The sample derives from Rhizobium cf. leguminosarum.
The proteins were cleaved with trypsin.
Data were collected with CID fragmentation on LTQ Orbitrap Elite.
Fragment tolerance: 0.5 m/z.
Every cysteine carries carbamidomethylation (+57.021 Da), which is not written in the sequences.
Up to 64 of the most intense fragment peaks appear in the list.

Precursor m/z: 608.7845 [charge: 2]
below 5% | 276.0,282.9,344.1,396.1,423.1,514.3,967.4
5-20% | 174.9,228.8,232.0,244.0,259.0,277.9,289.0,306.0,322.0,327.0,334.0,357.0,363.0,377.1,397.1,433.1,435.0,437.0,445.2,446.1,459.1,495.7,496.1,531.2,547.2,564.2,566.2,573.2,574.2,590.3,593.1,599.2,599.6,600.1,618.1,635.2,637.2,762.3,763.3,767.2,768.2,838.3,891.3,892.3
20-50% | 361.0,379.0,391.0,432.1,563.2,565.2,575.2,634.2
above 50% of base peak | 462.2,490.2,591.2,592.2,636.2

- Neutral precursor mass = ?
  1215.554 Da, found by subtracting 1.00728 from the m/z and multiplying the difference by 2.

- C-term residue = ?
  That is arginine (R).

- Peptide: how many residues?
  Residues: 11.

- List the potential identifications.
  - EPVEQAMAEGR (secure)

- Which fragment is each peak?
  636.2 b6-H2O
432.1 y4
634.2 y6
563.2 y5
565.2 b5-H2O
361.0 y3
762.3 y7
767.2 b7-H2O
635.2 y6 iso1
232.0 y2
838.3 b8-H2O
437.0 b4-H2O
599.6 precursor-H2O^2
763.3 y7 iso1
891.3 y8
564.2 y5 iso1
495.7 y9^2
433.1 y4 iso1
892.3 y8 iso1
174.9 y1
344.1 y3-NH3
967.4 b9-H2O

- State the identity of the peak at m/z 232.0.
  m/z 232.0 is due to y2, that is, the last 2 residues (GR), charge 1+.